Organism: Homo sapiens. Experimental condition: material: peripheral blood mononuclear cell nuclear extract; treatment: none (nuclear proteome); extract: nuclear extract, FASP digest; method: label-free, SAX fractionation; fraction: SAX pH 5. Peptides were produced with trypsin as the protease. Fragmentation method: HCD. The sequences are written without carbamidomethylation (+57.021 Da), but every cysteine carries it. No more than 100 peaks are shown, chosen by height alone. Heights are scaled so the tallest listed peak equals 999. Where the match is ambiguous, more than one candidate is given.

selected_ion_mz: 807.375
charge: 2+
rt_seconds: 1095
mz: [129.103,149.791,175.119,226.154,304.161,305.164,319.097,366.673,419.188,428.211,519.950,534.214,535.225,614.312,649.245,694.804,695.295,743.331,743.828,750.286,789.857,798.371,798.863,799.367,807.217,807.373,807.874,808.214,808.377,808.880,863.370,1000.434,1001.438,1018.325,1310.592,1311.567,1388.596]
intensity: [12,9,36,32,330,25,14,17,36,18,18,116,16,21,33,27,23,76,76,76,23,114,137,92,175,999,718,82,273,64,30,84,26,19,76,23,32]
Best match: KPSDSVHITN[Deamidated]DDER (confidence 99%)
Molecular formula: C65H104N20O28; Explained intensity: 89%; Precursor neutral mass: 1612.735 Da; Order not shown by the fragments: S3-D4, S5-V6
Interpreted peaks: {"175.119": "y1", "226.154": "b2", "304.161": "y2", "305.164": "y2 iso1", "419.188": "y3", "428.211": "b4", "534.214": "y4", "614.312": "b6", "649.245": "y5", "694.804": "y12++", "743.331": "y13++", "743.828": "y13++ iso1", "750.286": "y6", "798.371": "precursor-H2O++", "798.863": "precursor-NH3++", "799.367": "precursor-NH3++ iso1", "807.373": "precursor++", "807.874": "precursor++ iso1", "808.377": "precursor++ iso2", "808.880": "precursor++ iso3", "863.370": "y7", "1000.434": "y8", "1001.438": "y8 iso1", "1310.592": "b12", "1388.596": "y12"}